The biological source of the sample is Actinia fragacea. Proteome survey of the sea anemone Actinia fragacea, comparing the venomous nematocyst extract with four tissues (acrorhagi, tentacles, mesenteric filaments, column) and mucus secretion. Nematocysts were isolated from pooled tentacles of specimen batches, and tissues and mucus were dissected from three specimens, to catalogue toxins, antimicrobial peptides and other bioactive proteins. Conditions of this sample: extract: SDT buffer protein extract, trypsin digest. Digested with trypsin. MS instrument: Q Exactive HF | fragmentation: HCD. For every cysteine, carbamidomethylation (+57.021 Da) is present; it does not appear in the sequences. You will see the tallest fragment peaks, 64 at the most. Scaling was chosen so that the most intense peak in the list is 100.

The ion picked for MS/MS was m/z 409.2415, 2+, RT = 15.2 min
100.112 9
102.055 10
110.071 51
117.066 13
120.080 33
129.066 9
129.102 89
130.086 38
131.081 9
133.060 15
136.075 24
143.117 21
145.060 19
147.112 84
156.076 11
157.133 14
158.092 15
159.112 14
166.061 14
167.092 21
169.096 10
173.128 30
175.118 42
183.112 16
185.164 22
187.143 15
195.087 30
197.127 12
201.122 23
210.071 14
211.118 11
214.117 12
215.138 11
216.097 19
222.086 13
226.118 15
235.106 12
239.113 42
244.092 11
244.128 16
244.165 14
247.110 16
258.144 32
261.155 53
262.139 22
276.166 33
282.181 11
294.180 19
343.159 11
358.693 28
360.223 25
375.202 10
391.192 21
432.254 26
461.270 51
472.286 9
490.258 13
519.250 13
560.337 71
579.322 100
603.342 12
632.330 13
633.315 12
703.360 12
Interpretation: SGIVTVNK - 99%
PTMs: none | Monoisotopic mass: 816.4705 Da | Source protein: ATP synthase F(1) complex subunit delta, mitochondrial (LOC116294842, A0A6P8HT25) | Neutral mass: 816.468 Da | Specificity: one end was not made by the enzyme | Order taken from the database: S1-G2
Fragment annotation:
m/z 117.066: a2
m/z 129.102: y1-H2O
m/z 130.086: y1-NH3
m/z 145.060: b2
m/z 147.112: y1
m/z 244.128: y2-NH3
m/z 258.144: b3
m/z 261.155: y2
m/z 360.223: y3
m/z 461.270: y4
m/z 560.337: y5